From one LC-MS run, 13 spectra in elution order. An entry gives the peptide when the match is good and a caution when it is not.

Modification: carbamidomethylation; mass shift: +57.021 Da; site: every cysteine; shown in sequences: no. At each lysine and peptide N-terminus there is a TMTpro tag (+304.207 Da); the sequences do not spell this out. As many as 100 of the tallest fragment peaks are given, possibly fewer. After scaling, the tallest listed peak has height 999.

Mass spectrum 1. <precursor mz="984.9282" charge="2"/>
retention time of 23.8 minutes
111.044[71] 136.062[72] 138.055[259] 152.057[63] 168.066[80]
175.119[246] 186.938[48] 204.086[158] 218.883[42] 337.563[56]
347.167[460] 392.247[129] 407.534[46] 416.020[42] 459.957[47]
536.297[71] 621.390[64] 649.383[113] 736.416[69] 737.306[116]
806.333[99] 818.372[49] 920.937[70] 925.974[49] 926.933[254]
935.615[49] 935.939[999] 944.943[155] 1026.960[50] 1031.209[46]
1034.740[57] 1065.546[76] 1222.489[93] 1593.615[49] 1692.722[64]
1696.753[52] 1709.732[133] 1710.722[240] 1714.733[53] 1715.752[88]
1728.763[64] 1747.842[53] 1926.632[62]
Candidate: SSGISSQNS[+79.9663]STSDGDR (80%); SSGISSQNSS[+79.9663]TSDGDR (5%)
Assigned peaks, assuming the first:
935.939	prec-H3PO4++
347.167	y3
175.119	y1
392.247	b1
737.306	y7
649.383	b4
806.333	y8-H3PO4
1222.489	y12-H3PO4
1065.546	b8
536.297	b3
736.416	b5
621.390	a4
1696.753	b15-H3PO4

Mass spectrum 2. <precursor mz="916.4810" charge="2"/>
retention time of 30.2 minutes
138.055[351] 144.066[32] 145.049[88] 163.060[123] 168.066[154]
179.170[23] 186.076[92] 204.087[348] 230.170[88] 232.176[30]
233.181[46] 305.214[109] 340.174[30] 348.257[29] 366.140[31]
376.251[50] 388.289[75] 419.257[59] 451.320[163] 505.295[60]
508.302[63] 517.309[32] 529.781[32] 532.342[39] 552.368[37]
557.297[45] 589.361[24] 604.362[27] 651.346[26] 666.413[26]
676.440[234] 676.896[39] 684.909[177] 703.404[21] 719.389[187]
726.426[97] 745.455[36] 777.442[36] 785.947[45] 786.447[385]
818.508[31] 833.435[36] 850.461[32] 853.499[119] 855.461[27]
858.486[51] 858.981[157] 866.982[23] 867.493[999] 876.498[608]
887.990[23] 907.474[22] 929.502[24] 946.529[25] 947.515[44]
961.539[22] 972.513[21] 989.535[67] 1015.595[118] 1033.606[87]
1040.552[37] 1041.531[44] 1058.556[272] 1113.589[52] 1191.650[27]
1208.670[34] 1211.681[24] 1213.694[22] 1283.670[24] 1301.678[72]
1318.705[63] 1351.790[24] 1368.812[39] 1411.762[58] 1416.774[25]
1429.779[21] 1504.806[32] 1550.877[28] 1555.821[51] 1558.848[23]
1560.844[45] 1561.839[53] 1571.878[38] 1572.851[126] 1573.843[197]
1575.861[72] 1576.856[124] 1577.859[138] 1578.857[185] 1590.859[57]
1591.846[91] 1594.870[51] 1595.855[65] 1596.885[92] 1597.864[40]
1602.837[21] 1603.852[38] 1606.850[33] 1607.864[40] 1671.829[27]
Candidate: AEVDNRS[+79.9663]PQK (99%)
Intensity explained: 31%
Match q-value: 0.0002
Assigned peaks:
867.493	prec-H3PO4++
1058.556	b7-H3PO4
676.440	y3
719.389	b4
451.320	y1
1015.595	y6-H3PO4
305.214	whole tag
989.535	b6
508.302	y6-H3PO4++
505.295	b2
1113.589	y6
376.251	b1
557.297	y6++
833.435	b5
745.455	y4-H3PO4
529.781	b7-H3PO4++
348.257	a1
604.362	b3
1283.670	b9-H3PO4
907.474	prec-H2O++
961.539	a6
972.513	b6-NH3

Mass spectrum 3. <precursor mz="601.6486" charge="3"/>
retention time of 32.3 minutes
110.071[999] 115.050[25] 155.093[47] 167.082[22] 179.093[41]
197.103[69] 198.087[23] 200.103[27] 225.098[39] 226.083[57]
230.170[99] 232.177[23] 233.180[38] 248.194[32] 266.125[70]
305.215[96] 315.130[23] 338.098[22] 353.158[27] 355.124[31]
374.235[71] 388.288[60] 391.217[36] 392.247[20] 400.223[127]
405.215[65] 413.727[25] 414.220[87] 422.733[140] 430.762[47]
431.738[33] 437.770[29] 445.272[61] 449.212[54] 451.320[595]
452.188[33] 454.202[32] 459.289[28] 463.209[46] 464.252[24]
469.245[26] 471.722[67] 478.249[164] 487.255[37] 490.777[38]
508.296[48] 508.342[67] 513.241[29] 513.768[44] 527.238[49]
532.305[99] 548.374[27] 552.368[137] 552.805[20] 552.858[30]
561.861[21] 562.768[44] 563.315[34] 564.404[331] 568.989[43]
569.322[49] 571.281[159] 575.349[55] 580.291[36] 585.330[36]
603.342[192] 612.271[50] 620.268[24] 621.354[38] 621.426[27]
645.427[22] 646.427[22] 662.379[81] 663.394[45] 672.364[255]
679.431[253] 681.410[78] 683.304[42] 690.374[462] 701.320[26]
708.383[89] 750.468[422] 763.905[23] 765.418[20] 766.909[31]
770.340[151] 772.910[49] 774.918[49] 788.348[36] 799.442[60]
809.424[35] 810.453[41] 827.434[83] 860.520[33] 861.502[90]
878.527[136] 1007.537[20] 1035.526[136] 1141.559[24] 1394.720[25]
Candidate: S[+79.9663]ASASHQADIK (95%)
Intensity explained: 64%
Assigned peaks:
110.071	Imm-H
451.320	y1
690.374	b5-H3PO4
750.468	y4
564.404	y2
679.431	y3
603.342	b4-H3PO4
478.249	b7-H3PO4++
571.281	b9-H3PO4++
770.340	b5-H2O
878.527	y5
532.305	b3-H3PO4
305.215	whole tag
861.502	y5-NH3
414.220	b6-H3PO4++
827.434	b6-H3PO4
266.125	int. HQ
197.103	int. SH-CO
445.272	b2-H3PO4
612.271	b3-H2O
569.322	prec-H3PO4+++ isotope
527.238	b7++
508.296	y6++
430.762	y5-H2O++
463.209	b6++
513.768	b8-H3PO4++
568.989	prec-H3PO4+++
683.304	b4-H2O
225.098	int. SH
788.348	b5
452.188	int. HQAD
860.520	y5-H2O
454.202	b6-H2O++
200.103	int. QA
353.158	int. SHQ
701.320	b4
1141.559	b9-H3PO4
620.268	b9++
315.130	int. QAD

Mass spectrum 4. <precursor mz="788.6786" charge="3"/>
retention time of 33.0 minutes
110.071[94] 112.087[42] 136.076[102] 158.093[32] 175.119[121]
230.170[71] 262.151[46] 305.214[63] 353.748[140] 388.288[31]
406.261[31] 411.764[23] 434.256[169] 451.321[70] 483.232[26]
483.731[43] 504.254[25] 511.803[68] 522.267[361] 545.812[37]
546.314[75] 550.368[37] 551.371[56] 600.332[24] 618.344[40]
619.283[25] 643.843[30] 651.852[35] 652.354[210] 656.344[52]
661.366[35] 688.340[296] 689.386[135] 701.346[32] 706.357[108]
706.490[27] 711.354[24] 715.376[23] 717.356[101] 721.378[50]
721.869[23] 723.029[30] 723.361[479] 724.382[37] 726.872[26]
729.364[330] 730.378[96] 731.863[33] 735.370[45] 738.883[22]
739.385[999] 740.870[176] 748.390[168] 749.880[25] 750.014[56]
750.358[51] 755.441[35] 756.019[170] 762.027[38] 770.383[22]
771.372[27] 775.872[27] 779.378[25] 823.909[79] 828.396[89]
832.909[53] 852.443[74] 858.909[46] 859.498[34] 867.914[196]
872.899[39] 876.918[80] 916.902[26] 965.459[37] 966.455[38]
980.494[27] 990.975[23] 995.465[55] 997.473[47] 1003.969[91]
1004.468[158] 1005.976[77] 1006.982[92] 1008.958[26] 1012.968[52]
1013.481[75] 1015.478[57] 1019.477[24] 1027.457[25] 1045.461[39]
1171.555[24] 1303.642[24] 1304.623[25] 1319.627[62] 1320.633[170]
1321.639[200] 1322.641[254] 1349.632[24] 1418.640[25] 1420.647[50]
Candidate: EPSAYQSSTRS[+79.9663]PS[+79.9663]PYSR (95%)
Intensity explained: 23%
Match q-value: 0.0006
Assigned peaks:
522.267	y4
688.340	y6-H3PO4
740.870	b11-H3PO4++
756.019	prec-H3PO4+++
434.256	b1
175.119	y1
706.357	b10++
136.076	Imm-Y
852.443	b5
305.214	whole tag
262.151	y2
112.087	Imm-R-NH3
618.344	b3
872.899	b13-H3PO4++
158.093	y1-NH3
406.261	a1
980.494	b6
916.902	y16-H3PO4++
504.254	y4-H2O
600.332	b3-H2O

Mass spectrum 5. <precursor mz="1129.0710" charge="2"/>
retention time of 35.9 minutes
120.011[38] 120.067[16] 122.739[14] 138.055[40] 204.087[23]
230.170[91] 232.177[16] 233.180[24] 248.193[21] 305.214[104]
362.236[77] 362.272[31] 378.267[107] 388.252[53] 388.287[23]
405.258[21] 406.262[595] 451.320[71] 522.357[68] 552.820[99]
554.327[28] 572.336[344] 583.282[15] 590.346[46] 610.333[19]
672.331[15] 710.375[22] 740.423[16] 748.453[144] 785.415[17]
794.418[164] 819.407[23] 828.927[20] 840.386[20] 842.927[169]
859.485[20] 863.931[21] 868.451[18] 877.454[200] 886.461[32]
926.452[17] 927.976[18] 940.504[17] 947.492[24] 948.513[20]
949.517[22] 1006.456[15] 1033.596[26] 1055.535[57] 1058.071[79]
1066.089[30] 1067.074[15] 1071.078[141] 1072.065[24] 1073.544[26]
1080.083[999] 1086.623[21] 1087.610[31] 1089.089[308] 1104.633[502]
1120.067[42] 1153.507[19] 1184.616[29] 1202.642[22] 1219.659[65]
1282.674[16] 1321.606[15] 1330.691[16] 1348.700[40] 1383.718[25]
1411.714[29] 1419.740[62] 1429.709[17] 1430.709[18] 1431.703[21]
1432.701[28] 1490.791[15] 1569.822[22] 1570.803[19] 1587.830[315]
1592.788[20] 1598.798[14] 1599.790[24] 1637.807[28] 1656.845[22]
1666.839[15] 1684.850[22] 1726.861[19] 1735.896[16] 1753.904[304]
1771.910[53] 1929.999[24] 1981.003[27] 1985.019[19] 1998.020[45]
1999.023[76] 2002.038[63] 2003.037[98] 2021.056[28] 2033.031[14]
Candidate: TPS[+79.9663]PAAEDAREPEAK (99%)
Intensity explained: 67%
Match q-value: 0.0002
Assigned peaks:
1080.083	prec-H3PO4++
406.262	b1
1104.633	y7
572.336	b3-H3PO4
1587.830	y12
1753.904	y14-H3PO4
877.454	y14-H3PO4++
794.418	y12++
748.453	y4
378.267	a1
305.214	whole tag
552.820	y7++
451.320	y1
522.357	y2
1219.659	y8
1419.740	y10
1055.535	b8-H3PO4
1120.067	prec-H2O++
1348.700	y9
1087.610	y7-NH3
1411.714	b11-H3PO4
1637.807	b13-H3PO4
1033.596	y6
819.407	b13-H3PO4++
710.375	y10++
1656.845	y13-H3PO4
1202.642	y8-NH3
1569.822	y12-H2O
1086.623	y7-H2O
828.927	y13-H3PO4++
859.485	y5-H2O
610.333	y8++
1570.803	y12-NH3
1153.507	b8
785.415	y12-H2O++
940.504	b7-H3PO4
926.452	y14++
1282.674	b10-H3PO4
1330.691	y9-H2O
740.423	b5-H3PO4

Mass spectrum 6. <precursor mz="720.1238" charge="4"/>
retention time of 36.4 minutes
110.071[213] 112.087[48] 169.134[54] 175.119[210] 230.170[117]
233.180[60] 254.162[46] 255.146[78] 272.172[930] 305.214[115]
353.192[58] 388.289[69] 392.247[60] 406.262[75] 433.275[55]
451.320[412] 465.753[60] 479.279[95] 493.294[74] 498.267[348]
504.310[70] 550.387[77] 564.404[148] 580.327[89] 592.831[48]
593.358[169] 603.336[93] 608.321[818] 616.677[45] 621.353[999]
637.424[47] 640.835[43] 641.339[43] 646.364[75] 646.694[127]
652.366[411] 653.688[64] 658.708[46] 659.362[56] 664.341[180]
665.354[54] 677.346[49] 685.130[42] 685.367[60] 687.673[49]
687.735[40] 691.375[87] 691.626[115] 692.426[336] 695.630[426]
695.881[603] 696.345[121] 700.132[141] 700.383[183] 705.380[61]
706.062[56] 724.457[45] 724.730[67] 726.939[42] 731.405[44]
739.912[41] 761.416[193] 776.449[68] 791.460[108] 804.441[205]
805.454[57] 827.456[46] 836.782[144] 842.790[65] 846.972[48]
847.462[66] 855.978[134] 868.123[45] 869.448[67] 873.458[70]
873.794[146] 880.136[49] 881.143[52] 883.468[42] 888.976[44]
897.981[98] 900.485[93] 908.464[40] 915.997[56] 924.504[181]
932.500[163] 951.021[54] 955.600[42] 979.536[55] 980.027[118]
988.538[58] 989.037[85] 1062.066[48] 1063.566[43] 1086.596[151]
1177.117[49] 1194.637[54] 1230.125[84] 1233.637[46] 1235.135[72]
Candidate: SSEPVQHEESIRKPS[+79.9663]PEPR (70%); SSEPVQHEES[+79.9663]IRKPSPEPR (25%)
Assigned peaks, assuming the first:
272.172	y2
608.321	b3
695.881	prec-H3PO4++++ isotope
695.630	prec-H3PO4++++
498.267	y4
110.071	Imm-H
175.119	y1
804.441	b5
924.504	y13-H3PO4++
664.341	y6-H3PO4
932.500	b6
1086.596	y16-H3PO4++
855.978	y12-H3PO4++
305.214	whole tag
791.460	y11-H3PO4++
479.279	b2
580.327	a3
989.037	y14-H3PO4++ isotope
1230.125	b16-H2O++
255.146	y2-NH3
776.449	a5
869.448	b17+++
705.380	b4
392.247	b1
988.538	y14-H3PO4++
706.062	b13+++
112.087	Imm-R-NH3
254.162	y2-H2O
726.939	y10-H3PO4++

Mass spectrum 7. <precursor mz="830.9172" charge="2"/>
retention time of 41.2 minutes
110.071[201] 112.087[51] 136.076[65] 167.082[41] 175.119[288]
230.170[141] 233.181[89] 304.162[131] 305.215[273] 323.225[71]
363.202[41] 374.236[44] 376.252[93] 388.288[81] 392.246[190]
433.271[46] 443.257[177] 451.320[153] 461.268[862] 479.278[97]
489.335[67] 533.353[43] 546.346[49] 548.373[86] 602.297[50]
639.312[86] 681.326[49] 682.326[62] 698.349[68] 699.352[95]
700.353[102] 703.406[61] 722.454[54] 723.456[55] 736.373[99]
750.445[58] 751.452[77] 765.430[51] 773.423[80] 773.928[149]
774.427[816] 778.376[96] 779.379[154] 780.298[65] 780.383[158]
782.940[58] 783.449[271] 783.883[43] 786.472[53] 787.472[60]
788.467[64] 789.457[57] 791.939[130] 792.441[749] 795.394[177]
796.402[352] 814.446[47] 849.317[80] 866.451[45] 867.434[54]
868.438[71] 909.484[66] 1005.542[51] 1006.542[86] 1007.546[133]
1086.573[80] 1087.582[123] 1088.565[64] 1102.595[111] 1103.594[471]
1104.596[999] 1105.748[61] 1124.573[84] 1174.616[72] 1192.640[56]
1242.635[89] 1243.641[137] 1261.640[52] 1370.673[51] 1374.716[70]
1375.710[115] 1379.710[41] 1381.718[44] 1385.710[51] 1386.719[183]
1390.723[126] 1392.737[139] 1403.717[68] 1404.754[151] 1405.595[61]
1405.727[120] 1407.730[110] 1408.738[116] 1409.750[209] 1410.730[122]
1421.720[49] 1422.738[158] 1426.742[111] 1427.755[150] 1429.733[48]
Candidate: SS[+79.9663]PPLPPPAEER (98%)
Intensity explained: 18%
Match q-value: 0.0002
Assigned peaks:
461.268	b2-H3PO4
175.119	y1
305.215	whole tag
392.246	b1
795.394	y7
304.162	y2
1102.595	y10
778.376	y7-NH3
698.349	y6
112.087	Imm-R-NH3
1005.542	y9
681.326	y6-NH3
866.451	b5

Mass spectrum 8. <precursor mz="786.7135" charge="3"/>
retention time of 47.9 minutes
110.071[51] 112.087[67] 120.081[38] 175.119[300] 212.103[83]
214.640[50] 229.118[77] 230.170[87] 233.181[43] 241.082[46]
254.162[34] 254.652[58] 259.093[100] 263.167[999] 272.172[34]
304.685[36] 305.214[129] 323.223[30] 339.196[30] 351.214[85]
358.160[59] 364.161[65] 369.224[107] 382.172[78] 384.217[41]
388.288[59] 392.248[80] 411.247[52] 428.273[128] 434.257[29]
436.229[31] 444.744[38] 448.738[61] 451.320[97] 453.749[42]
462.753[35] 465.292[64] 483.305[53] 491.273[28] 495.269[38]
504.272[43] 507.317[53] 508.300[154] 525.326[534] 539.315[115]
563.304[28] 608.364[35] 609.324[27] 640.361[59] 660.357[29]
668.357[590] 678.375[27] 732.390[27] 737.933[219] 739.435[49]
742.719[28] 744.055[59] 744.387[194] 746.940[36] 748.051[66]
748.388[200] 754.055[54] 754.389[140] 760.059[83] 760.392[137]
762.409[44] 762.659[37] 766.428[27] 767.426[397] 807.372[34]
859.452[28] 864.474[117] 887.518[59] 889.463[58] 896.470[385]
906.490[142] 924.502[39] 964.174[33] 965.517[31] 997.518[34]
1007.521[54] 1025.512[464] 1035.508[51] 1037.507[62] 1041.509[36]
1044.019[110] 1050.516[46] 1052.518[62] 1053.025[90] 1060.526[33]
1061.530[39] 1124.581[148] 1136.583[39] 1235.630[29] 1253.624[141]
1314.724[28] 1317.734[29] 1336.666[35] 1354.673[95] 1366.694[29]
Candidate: SFEVEEVETPNST[+79.9663]PPRR (98%)
Intensity explained: 64%
Assigned peaks:
263.167	y4++
668.357	b3
525.326	y4
1025.512	b6
767.426	b4
896.470	b5
175.119	y1
508.300	y4-NH3
1124.581	b7
906.490	y8-H3PO4
1253.624	b8
754.389	prec-H3PO4+++ isotope
305.214	whole tag
428.273	y3
539.315	b2
259.093	int. EE
1354.673	b9
351.214	int. PPR
212.103	int. PN
392.248	b1
229.118	int. EV
112.087	Imm-R-NH3
640.361	a3
358.160	int. EVE
254.652	y4-NH3++
754.055	prec-H3PO4+++
507.317	y4-H2O
411.247	y3-NH3
214.640	y3++
739.435	a4
241.082	int. EE-H2O
504.272	y9-H3PO4++
453.749	y8-H3PO4++
1136.583	y10-H3PO4
120.081	Imm-F
304.685	y5-H3PO4++
1336.666	b9-H2O
608.364	y5-H3PO4
997.518	a6
254.162	int. PR

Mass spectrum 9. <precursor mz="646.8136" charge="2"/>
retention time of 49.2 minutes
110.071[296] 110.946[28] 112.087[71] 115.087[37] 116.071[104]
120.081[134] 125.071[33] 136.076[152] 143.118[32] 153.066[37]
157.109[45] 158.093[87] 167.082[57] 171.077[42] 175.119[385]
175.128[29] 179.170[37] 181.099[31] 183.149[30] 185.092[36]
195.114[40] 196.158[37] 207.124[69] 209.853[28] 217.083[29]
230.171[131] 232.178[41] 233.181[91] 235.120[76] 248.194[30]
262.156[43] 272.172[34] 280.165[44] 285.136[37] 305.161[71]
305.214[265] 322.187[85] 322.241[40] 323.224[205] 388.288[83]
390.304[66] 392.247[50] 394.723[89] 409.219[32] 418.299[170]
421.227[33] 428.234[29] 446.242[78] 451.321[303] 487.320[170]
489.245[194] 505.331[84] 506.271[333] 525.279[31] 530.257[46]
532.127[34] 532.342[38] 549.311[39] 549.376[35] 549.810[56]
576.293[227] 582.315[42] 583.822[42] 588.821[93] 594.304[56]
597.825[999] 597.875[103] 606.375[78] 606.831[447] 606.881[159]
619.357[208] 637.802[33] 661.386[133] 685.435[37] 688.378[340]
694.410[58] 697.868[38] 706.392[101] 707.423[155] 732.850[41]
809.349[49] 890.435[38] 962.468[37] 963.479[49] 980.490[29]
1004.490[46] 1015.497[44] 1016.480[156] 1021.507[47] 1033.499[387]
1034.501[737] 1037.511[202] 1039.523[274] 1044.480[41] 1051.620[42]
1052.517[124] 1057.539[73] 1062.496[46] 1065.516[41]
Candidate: SDS[+79.9663]LPSFR (95%)
Intensity explained: 33%
Assigned peaks:
597.825	prec-H3PO4++
175.119	y1
688.378	y6-H3PO4
506.271	y4
305.214	whole tag
576.293	b3-H3PO4
619.357	y5
489.245	y4-NH3
120.081	Imm-F
158.093	y1-NH3
322.187	y2
112.087	Imm-R-NH3
305.161	y2-NH3
392.247	b1
157.109	y1-H2O
637.802	prec-H2O++
409.219	y3

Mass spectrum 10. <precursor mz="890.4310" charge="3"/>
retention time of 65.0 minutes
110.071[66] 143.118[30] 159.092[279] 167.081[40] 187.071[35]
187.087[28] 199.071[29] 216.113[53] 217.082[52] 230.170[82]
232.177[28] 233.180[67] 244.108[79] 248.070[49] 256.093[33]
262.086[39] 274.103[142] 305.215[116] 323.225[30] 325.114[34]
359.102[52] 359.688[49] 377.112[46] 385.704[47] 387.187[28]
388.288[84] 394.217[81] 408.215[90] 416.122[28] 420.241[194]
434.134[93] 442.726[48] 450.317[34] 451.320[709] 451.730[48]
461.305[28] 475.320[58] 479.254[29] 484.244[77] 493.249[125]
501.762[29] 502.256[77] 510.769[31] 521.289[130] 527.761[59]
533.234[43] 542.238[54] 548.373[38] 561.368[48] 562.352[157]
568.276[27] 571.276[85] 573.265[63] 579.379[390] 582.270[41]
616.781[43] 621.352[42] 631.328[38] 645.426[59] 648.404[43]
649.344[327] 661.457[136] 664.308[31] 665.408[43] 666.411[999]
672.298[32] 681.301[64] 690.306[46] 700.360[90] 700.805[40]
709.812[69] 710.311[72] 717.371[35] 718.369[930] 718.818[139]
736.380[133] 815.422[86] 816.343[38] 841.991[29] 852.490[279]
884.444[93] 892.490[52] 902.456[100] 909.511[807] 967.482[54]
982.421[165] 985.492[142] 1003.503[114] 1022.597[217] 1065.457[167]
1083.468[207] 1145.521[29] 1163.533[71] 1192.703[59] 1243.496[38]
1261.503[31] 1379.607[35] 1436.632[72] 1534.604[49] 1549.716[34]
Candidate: DTQS[+79.9663]PSTCSEGLLGWSQK (99%)
Intensity explained: 69%
Assigned peaks:
666.411	y3
718.369	b4-H3PO4
909.511	y5
451.320	y1
579.379	y2
649.344	b3
159.092	Imm-W
852.490	y4
1022.597	y6
1083.468	b7-H2O
420.241	b1
982.421	b6-H2O
562.352	y2-NH3
274.103	int. SEG
521.289	b2
305.215	whole tag
1003.503	b7-H3PO4
902.456	b6-H3PO4
434.134	int. CSEG
815.422	b5-H3PO4
244.108	int. GW
1436.632	b11-H3PO4
1163.533	b8-H3PO4
1192.703	y8
216.113	int. GW-CO
359.102	int. CSE-H2O
892.490	y5-NH3
217.082	int. SE
248.070	int. CS
1534.604	b11
561.368	y2-H2O
377.112	int. CSE
648.404	y3-H2O
621.352	a3
262.086	int. TC
816.343	b4
1243.496	b8-H2O
187.071	int. EG
1379.607	b10-H3PO4
1549.716	b12-H3PO4
256.093	int. SEG-H2O
1261.503	b8
199.071	int. SE-H2O
387.187	int. SEGL

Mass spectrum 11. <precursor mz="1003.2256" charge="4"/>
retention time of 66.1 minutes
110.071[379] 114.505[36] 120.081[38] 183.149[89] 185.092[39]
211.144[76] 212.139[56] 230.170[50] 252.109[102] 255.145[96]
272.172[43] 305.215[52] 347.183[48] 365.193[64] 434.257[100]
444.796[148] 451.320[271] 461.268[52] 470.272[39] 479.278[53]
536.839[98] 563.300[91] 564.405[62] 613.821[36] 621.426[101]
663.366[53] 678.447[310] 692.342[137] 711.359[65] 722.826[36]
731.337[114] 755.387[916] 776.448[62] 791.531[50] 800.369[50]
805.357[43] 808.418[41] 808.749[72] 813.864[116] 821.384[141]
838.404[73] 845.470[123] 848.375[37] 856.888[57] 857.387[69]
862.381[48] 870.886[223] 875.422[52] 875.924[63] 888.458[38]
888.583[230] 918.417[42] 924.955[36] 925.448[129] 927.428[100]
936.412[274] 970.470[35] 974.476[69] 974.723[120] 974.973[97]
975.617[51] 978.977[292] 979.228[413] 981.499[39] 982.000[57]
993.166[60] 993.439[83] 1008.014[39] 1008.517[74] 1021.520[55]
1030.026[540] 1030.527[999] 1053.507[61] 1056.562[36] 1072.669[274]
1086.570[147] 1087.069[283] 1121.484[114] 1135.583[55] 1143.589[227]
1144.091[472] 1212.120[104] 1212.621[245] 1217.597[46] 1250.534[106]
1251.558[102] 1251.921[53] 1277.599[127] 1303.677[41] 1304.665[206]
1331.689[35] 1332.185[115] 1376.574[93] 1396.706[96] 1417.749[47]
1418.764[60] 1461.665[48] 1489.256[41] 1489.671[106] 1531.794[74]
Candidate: EEEEDGQEGS[+79.9663]IHNLPLVTSQRPFYDGPMPTPR (99%)
Intensity explained: 55%
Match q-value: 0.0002
Assigned peaks:
1030.527	y18++ isotope
755.387	y7
1030.026	y18++
1144.091	y20++ isotope
110.071	Imm-H
1087.069	y19++ isotope
936.412	b5
1212.621	y21++ isotope
1143.589	y20++
870.886	b13-H3PO4++
1086.570	y19++
821.384	b4
692.342	b3
1277.599	y11
813.864	b12-H3PO4++
1121.484	b7
1489.671	b11-H3PO4
1250.534	b8
1212.120	y21++
434.257	b1
927.428	b14-H3PO4++
255.145	y2-NH3
1376.574	b10-H3PO4
563.300	b2
993.439	b6
808.749	y21+++ isotope
365.193	int. IHN
875.924	y15++ isotope
982.000	y17++ isotope
1021.520	y18-NH3++
875.422	y15++
305.215	whole tag
272.172	y2
808.418	y21+++
470.272	y4
981.499	y17++
120.081	Imm-F
924.955	y16++
1331.689	y24-H3PO4++

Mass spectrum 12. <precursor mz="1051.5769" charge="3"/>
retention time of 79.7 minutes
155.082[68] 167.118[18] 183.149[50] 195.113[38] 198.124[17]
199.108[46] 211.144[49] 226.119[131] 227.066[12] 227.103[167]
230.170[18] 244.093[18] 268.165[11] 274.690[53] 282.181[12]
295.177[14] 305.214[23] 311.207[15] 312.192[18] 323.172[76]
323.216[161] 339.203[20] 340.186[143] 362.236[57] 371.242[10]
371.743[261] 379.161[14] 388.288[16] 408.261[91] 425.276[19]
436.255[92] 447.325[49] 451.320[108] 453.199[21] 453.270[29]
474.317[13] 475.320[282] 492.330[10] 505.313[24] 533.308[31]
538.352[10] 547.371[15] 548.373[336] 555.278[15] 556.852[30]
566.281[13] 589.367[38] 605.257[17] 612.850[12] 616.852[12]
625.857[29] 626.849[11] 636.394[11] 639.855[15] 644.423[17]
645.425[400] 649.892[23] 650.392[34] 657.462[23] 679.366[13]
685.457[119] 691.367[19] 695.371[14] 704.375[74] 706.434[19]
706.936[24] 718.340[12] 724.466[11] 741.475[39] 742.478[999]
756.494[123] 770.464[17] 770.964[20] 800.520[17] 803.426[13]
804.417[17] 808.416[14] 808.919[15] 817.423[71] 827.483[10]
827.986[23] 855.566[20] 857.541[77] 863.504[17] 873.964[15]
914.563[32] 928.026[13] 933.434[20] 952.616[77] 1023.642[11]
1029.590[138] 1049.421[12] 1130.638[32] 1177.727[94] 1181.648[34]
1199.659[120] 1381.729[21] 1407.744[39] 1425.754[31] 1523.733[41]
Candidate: GIPLATGDTS[+79.9663]PEPELLPGAPLPPPK (98%)
Intensity explained: 81%
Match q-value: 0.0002
Assigned peaks:
742.478	y4
645.425	y3
548.373	y2
475.320	b2
371.743	y4++
227.103	int. PE
323.216	y3++
340.186	int. PEL
1029.590	b8
226.119	int. PGA
756.494	b5
1199.659	b10-H3PO4
685.457	b4
451.320	y1
1177.727	y9
436.255	int. PGAPL
857.541	b6
952.616	y6
323.172	int. PGAP
155.082	int. PG
362.236	b1
274.690	y2++
183.149	int. IP-CO
211.144	int. IP
447.325	a2
199.108	int. PE-CO
1523.733	b12
195.113	int. PP
589.367	y9++
1130.638	b9
914.563	b7
1425.754	b12-H3PO4
533.308	int. PGAPLP
453.270	int. PELL
657.462	a4
305.214	whole tag
453.199	int. PEPE
855.566	y5
339.203	int. LPGA
167.118	int. PP-CO
555.278	int. PLATGD
679.366	int. PEPELL
566.281	int. PEPEL
282.181	int. PLA
268.165	int. LPG
724.466	y4-H2O

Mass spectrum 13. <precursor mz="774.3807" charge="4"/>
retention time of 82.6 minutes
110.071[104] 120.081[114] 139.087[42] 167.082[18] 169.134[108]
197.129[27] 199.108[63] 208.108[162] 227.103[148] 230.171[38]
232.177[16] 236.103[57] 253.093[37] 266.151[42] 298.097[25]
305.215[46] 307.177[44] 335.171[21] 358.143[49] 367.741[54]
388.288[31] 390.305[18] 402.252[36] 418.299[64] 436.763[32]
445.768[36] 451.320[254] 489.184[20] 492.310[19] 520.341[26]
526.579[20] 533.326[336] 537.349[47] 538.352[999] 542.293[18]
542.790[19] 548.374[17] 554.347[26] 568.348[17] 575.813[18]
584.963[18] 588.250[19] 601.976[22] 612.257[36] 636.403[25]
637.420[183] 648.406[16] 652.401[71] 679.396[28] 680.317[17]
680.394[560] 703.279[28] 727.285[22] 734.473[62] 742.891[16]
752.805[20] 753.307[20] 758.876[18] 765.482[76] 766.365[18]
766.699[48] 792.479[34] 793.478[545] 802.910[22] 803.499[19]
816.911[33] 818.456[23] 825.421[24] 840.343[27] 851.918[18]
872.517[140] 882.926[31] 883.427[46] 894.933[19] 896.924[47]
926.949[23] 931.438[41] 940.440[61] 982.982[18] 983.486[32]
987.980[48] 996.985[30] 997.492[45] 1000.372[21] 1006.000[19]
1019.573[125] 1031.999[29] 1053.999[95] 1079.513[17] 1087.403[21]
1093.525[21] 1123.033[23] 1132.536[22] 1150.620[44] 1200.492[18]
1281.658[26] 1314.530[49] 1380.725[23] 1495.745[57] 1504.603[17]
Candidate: LDFLPEMMVDHCSLNSS[+79.9663]PVSK (95%)
Intensity explained: 75%
Assigned peaks:
538.352	y2
680.394	b3
793.478	b4
533.326	b2
451.320	y1
637.420	y3
227.103	int. PE
872.517	b5-H2O
1019.573	b6
120.081	Imm-F
169.134	int. PV-CO
110.071	Imm-H
1053.999	b15++
765.482	a4
652.401	a3
418.299	b1
199.108	int. PE-CO
734.473	y4
940.440	b13++
1495.745	b10
367.741	y4++
358.143	int. PEM
987.980	b14-H2O++
896.924	b12++
305.215	whole tag
997.492	b14++ isotope
1150.620	b7
931.438	b13-H2O++
253.093	int. DH
445.768	y6-H3PO4++
402.252	y5-H3PO4++
816.911	b11++
996.985	b14++
703.279	int. PEMMVD
197.129	int. PV
520.341	y2-H2O
1281.658	b8
298.097	int. HC
1380.725	b9
489.184	int. PEMM
803.499	y5-H3PO4
588.250	int. PEMMV
390.305	a1

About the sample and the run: The origin of the sample is Homo sapiens. Sample conditions: strain: HEC-50B; material: cells; time: 12 days culture; extract: phosphopeptides (Fe-NTA enrichment); mixed conditions: wild type and MAPK14 knockout, 2D monolayer and 3D spheroid; fraction: 4. Protease for the digest: trypsin. Data were collected with HCD fragmentation on Orbitrap Exploris 480.